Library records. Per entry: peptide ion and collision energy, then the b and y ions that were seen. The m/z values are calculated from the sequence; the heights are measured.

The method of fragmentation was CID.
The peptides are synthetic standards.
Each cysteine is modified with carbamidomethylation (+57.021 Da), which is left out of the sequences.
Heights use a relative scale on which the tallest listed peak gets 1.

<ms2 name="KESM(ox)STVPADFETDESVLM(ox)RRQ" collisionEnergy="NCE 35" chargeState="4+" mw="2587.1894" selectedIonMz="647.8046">
<mz>202.776 230.143 258.145 273.494 290.126 302.504 303.178 340.650 345.177 345.519 360.203 390.184 409.737 438.710 453.253 459.279 460.558 474.229 492.212 509.580 517.774 531.742 547.923 575.288 579.244 625.812 636.976 680.292 690.333 719.398 720.322 748.681 762.680 763.867 777.691 779.360 814.714 818.466 821.380 842.356 856.899 876.413 885.872 905.425 905.499 935.407 947.450 954.960 1034.541 1062.477 1065.466 1122.517 1143.517 1149.568 1209.546 1221.567 1230.554 1250.616</mz>
<I>0.01 0.01 0.01 0.01 0.01 0.01 0.01 0.01 0.01 0.01 0.01 0.05 0.01 0.01 0.01 0.01 0.01 0.01 0.01 0.02 0.01 0.01 0.01 0.02 0.01 0.05 0.04 0.05 0.05 0.01 0.01 0.01 0.01 0.03 0.02 0.35 0.08 0.01 0.09 0.01 0.04 0.01 0.01 1.00 1.00 0.01 0.01 0.03 0.01 0.01 0.01 0.01 0.01 0.01 0.01 0.01 0.01 0.01</I>
<ion>"y4^3" "y3^2" "b2" "y6^3" "b5^2" "y7^3" "y2" "b6^2" "b3" "y8^3" "y5^2" "b7^2" "y6^2" "b8^2" "y7^2" "y3" "y11^3" "b9^2" "b4" "y12^3" "y8^2" "b10^2" "y13^3" "y9^2" "b5" "y10^2" "y16^3" "b6" "y11^2" "y5" "b13^2" "y19^3" "b20^3" "y12^2" "y20^3" "b7" "b21^3" "y6" "y13^2" "b15^2" "y14^2" "b8" "b16^2" "y15^2" "y7" "b17^2" "b9" "y16^2" "y8" "b10" "b19^2" "y19^2" "b20^2" "y9" "b11" "b21^2" "y21^2" "y10"</ion>
</ms2>

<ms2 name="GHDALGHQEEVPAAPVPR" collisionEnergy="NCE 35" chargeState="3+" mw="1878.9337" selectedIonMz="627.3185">
<mz>195.088 234.650 270.169 272.172 276.132 310.115 344.662 354.214 371.240 381.152 403.748 408.691 468.269 468.293 473.212 494.236 537.734 539.330 551.257 587.268 596.820 610.367 635.794 665.349 671.313 688.316 693.860 707.420 750.402 755.358 785.920 804.892 806.488 816.375 843.434 853.418 935.531 945.417 1064.573 1074.460 1173.528 1192.632 1341.618 1412.655</mz>
<I>0.01 0.01 0.01 0.01 0.01 0.01 0.01 0.37 0.01 0.01 0.01 0.02 0.19 0.19 0.04 0.01 0.28 0.10 0.01 1.00 0.01 0.09 0.02 0.01 0.05 0.02 0.03 0.84 0.02 0.01 0.04 0.01 0.03 0.01 0.14 0.01 0.02 0.01 0.01 0.02 0.19 0.01 0.01 0.01</I>
<ion>"b2" "y4^2" "y5^2" "y2" "b6^2" "b3" "b7^2" "y7^2" "y3" "b4" "y8^2" "b8^2" "y9^2" "y4" "b9^2" "b5" "b10^2" "y5" "b6" "b11^2" "y11^2" "y6" "b12^2" "y12^2" "b13^2" "b7" "y13^2" "y7" "y14^2" "b15^2" "y15^2" "b16^2" "y8" "b8" "y16^2" "b17^2" "y9" "b9" "y10" "b10" "b11" "y11" "b13" "b14"</ion>
</ms2>

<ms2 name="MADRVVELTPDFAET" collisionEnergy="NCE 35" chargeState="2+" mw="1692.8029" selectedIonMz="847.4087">
<mz>249.108 318.112 320.145 401.200 467.214 474.213 508.266 556.792 573.281 582.241 614.306 672.350 679.293 687.840 723.358 746.370 780.341 787.880 801.392 893.425 914.476 1015.524 1022.468 1112.577 1121.536 1220.604 1227.604 1374.672 1376.706 1445.709 1491.733 1574.752</mz>
<I>0.01 0.01 0.01 0.01 0.02 0.02 0.01 0.01 0.02 0.01 0.02 0.23 0.72 0.06 0.11 0.02 0.68 0.41 0.13 0.08 0.87 1.00 0.14 0.01 0.03 0.01 0.05 0.06 0.01 0.07 0.01 0.01</I>
<ion>"y2" "b3" "y3" "b7^2" "y4" "b4" "b9^2" "b10^2" "b5" "y5" "b11^2" "b6" "y6" "b12^2" "b13^2" "y13^2" "y7" "b14^2" "b7" "y8" "b8" "b9" "y9" "b10" "y10" "y11" "b11" "b12" "y12" "b13" "y13" "b14"</ion>
</ms2>

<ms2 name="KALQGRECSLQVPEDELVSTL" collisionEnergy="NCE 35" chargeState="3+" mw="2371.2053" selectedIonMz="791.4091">
<mz>233.150 249.655 320.182 327.706 392.227 419.250 472.243 532.334 572.301 636.330 685.864 734.390 776.404 783.447 856.425 920.947 937.962 943.478 966.473 977.489 1002.499 1027.023 1030.502 1030.510 1070.539 1087.044 1101.567 1121.063 1122.562 1229.626 1342.710 1429.742</mz>
<I>0.01 0.01 0.03 0.01 0.01 0.01 0.01 0.03 0.01 0.17 1.00 0.01 0.02 0.01 0.02 0.06 0.01 0.01 0.04 0.22 0.32 0.82 0.01 0.01 0.30 0.01 0.06 0.11 0.01 0.02 0.02 0.01</I>
<ion>"y2" "b5^2" "y3" "b6^2" "b7^2" "y4" "b8^2" "y5" "b10^2" "b11^2" "b12^2" "b13^2" "y7" "b7" "b15^2" "b16^2" "y16^2" "b8" "y17^2" "b17^2" "y9" "b18^2" "y18^2" "b9" "b19^2" "y19^2" "y10" "b20^2" "y20^2" "y11" "y12" "y13"</ion>
</ms2>

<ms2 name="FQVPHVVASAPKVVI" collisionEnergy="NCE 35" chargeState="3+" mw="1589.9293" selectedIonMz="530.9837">
<mz>231.170 276.134 278.197 305.161 330.239 354.695 357.231 375.203 392.750 404.229 439.748 442.284 458.334 472.255 483.264 518.782 555.386 560.348 567.309 608.874 609.314 626.424 631.356 658.408 680.890 708.383 713.456 722.438 730.425 784.493 807.451 878.488 883.561 965.520 982.630 1036.557</mz>
<I>0.03 0.17 0.03 0.05 0.01 0.14 0.02 0.07 0.02 0.16 0.10 0.02 0.02 0.04 0.10 0.21 0.31 0.07 0.01 0.31 0.31 0.04 0.02 0.60 0.23 0.05 0.16 0.07 1.00 0.14 0.03 0.03 0.06 0.01 0.01 0.03</I>
<ion>"y2" "b2" "y5^2" "b5^2" "y3" "b6^2" "y7^2" "b3" "y8^2" "b7^2" "b8^2" "y9^2" "y4" "b4" "b9^2" "b10^2" "y5" "y11^2" "b11^2" "y12^2" "b5" "y6" "b12^2" "y13^2" "b13^2" "b6" "y7" "y14^2" "b14^2" "y8" "b7" "b8" "y9" "b9" "y10" "b10"</ion>
</ms2>

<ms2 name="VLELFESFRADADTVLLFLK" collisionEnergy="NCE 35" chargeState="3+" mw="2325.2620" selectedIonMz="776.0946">
<mz>260.197 317.220 342.202 407.265 417.278 455.286 510.310 520.349 561.303 596.822 602.355 603.342 633.433 654.335 681.393 689.854 731.397 732.502 747.367 754.927 797.891 798.443 818.429 833.549 847.425 862.965 903.967 936.499 948.576 960.509 965.498 993.041 1019.614 1034.043 1057.562 1090.586 1114.104 1121.599 1134.641 1192.636 1205.678 1307.663 1361.779 1378.700 1594.775 1693.843</mz>
<I>0.03 0.02 0.11 0.08 0.04 0.08 0.05 0.10 0.10 0.08 0.22 0.06 0.17 0.16 0.17 0.12 0.30 0.44 0.25 0.38 0.05 0.21 0.05 0.08 0.09 0.37 0.06 0.61 0.10 0.10 0.05 0.22 0.08 0.14 1.00 0.04 0.12 0.04 0.03 0.02 0.05 0.04 0.01 0.01 0.01 0.01</I>
<ion>"y2" "y5^2" "b3" "y3" "y7^2" "b4" "y9^2" "y4" "b9^2" "b10^2" "b5" "y11^2" "y5" "b11^2" "y12^2" "b12^2" "b6" "y6" "b13^2" "y13^2" "b14^2" "y14^2" "b7" "y7" "b15^2" "y15^2" "b16^2" "y16^2" "y8" "b17^2" "b8" "y17^2" "y9" "b18^2" "y18^2" "b19^2" "y19^2" "b9" "y10" "b10" "y11" "b11" "y12" "b12" "b14" "b15"</ion>
</ms2>

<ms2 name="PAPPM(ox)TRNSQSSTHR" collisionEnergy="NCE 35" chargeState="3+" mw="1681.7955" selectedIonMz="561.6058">
<mz>169.097 175.119 250.632 266.150 294.148 312.178 363.203 413.226 441.219 484.735 500.258 510.238 548.764 587.290 592.280 660.807 686.320 709.334 715.348 754.849 757.860 793.379 802.380 881.430 916.423 968.462 1096.520 1320.607</mz>
<I>0.04 0.01 0.01 0.01 0.01 0.01 0.01 0.01 0.01 0.44 0.06 0.01 0.15 0.02 0.01 0.02 0.01 0.17 0.01 0.04 1.00 0.14 0.01 0.01 0.01 0.01 0.01 0.01</I>
<ion>"b2" "y1" "y4^2" "b3" "y5^2" "y2" "b4" "y3" "b8^2" "b9^2" "y4" "b5" "b10^2" "y5" "b11^2" "y11^2" "b13^2" "y12^2" "y6" "b14^2" "y13^2" "y14^2" "y7" "b8" "y8" "b9" "b10" "y11"</ion>
</ms2>

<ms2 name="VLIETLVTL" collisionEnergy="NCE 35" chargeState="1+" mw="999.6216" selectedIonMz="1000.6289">
<mz>326.244 455.286 546.350 556.334 669.418 675.392 768.487 788.476 869.534</mz>
<I>0.01 0.03 0.02 0.10 0.57 0.03 1.00 0.01 0.49</I>
<ion>"b3" "b4" "y5" "b5" "b6" "y6" "b7" "y7" "b8"</ion>
</ms2>

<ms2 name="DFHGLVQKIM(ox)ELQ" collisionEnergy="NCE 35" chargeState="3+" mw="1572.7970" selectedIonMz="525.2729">
<mz>147.076 229.095 260.160 263.103 335.171 389.203 389.212 399.201 400.162 453.242 457.183 463.248 502.776 519.790 536.238 559.318 570.267 587.829 593.308 649.323 656.358 657.829 669.336 777.417 797.394 905.476 925.489 1004.544 1038.573 1185.609</mz>
<I>0.01 0.01 0.08 0.01 0.02 0.11 0.11 0.10 0.02 0.06 0.02 0.11 0.02 0.01 0.05 0.01 0.12 0.01 0.35 0.13 0.03 1.00 0.22 0.06 0.29 0.02 0.01 0.01 0.01 0.01</I>
<ion>"y1" "b4^2" "y2" "b2" "b6^2" "y3" "y6^2" "b7^2" "b3" "y7^2" "b4" "b8^2" "y8^2" "b9^2" "y4" "y9^2" "b5" "y10^2" "b10^2" "y5" "y11^2" "b11^2" "b6" "y6" "b7" "y7" "b8" "y8" "b9" "b10"</ion>
</ms2>

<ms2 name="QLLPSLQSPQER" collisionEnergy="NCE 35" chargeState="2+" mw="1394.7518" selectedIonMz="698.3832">
<mz>242.150 304.162 355.234 429.227 432.220 452.287 472.743 521.270 529.273 539.319 577.812 616.305 634.354 652.403 744.363 780.461 857.448 867.493 944.480 964.546 1041.532 1092.605 1154.616 1221.647 1267.700</mz>
<I>0.07 0.01 0.32 0.01 0.01 0.01 0.01 0.67 0.11 0.02 0.21 0.30 0.03 0.05 0.19 0.06 0.05 0.03 0.04 0.01 1.00 0.01 0.13 0.01 0.01</I>
<ion>"b2" "y2" "b3" "y7^2" "y3" "b4" "y8^2" "y9^2" "y4" "b5" "y10^2" "y5" "y11^2" "b6" "y6" "b7" "y7" "b8" "y8" "b9" "y9" "b10" "y10" "b11" "y11"</ion>
</ms2>